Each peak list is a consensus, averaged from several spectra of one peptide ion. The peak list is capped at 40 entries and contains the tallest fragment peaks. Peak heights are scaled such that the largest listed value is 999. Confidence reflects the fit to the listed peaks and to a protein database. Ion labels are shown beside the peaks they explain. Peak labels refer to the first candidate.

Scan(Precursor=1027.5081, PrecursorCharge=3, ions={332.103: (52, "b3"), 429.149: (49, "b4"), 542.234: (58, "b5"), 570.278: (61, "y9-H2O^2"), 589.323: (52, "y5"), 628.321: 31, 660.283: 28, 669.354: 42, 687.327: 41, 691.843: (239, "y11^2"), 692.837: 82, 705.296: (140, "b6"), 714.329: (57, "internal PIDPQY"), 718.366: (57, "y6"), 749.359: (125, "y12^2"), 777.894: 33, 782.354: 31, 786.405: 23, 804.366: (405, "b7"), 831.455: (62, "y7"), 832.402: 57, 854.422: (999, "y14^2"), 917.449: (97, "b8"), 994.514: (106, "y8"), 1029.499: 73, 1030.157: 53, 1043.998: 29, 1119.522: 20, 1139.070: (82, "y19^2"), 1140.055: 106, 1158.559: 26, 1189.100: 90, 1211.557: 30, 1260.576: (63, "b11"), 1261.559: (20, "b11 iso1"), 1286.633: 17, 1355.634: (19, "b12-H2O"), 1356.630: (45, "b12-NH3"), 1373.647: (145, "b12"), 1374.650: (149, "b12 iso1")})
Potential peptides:
#1 SEDPIYVLDNNIPIDPQYYLENQISK 99%
Modifications: none | Elemental formula: C139H210N32O47 | Intensity explained: 79% | Backbone bonds with an ion: 14 of 25

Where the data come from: Sample species: Zea mays. Fragmentation by CID.